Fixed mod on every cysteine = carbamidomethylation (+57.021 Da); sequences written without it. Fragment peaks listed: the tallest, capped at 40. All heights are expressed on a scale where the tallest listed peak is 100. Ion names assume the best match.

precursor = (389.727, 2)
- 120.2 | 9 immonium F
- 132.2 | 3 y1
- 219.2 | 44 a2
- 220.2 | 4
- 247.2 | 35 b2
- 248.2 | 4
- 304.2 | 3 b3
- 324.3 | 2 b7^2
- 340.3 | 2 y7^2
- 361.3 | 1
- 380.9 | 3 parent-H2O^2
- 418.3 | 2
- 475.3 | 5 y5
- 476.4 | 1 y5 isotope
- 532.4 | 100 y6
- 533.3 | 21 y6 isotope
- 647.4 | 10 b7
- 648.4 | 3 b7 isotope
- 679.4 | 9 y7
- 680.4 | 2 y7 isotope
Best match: VFGGGTKL
Match probability: 99%
Modifications: none
Formula: C36H59N9O10
Monoisotopic mass: 777.4385 Da
Matched intensity: 96%

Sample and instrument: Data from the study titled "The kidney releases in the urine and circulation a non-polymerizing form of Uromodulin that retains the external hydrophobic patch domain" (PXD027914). Biological source: Homo sapiens. Conditions of this sample: method: Orbitrap Fusion Lumos, chymotrypsin digest, CID. Enzyme used for proteolysis: chymotrypsin. The peptide ions were fragmented by CID. Fragment masses are of low resolution, good to about 0.5 m/z.